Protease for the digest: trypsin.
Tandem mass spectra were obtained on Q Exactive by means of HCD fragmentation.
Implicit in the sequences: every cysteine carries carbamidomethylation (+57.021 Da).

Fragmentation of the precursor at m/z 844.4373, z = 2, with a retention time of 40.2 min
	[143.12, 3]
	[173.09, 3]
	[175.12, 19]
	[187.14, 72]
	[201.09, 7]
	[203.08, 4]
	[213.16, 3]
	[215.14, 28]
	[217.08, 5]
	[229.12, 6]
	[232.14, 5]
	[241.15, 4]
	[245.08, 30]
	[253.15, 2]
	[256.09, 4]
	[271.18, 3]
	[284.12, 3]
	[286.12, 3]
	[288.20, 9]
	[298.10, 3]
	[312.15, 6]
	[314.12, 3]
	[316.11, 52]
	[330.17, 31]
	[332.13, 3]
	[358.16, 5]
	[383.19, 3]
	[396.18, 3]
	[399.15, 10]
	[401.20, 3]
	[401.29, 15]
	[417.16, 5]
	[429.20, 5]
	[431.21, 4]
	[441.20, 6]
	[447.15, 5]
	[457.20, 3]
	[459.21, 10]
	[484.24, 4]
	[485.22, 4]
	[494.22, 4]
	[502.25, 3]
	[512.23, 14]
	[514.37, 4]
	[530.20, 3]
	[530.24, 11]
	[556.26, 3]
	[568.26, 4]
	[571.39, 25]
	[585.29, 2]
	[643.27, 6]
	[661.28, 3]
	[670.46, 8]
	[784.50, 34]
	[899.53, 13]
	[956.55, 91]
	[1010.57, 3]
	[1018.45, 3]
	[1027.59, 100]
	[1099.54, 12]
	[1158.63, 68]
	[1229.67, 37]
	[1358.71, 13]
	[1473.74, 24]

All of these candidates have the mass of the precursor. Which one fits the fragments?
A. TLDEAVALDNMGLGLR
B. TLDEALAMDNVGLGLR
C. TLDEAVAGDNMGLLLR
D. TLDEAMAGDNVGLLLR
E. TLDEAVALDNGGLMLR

Option D, TLDEAMAGDNVGLLLR. Matches among the b and y ions: 10 for A, 10 for B, 13 for C, 19 for D and 11 for E.

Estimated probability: 99%
Fragment matches:
ion	m/z
internal EA-CO	173.09
y1	175.12
a2	187.14
internal EA	201.09
internal AM	203.08
b2	215.14
internal DE-CO	217.08
internal LD	229.12
internal DE	245.08
y2-NH3	271.18
y2	288.20
internal DEA-H2O	298.10
b3-H2O	312.15
internal EAM-H2O	314.12
internal DEA	316.11
b3	330.17
internal EAM	332.13
internal LDE	358.16
y3	401.29
internal LDEA	429.20
a4	431.21
b4-H2O	441.20
internal DEAM	447.15
b4	459.21
a5	502.25
b5-H2O	512.23
y4	514.37
b5	530.24
y5	571.39
b6-H2O	643.27
b6	661.28
y6	670.46
y7	784.50
y8	899.53
y9	956.55
y10-NH3	1010.57
y10	1027.59
y11	1158.63
y12	1229.67
y13	1358.71
y14	1473.74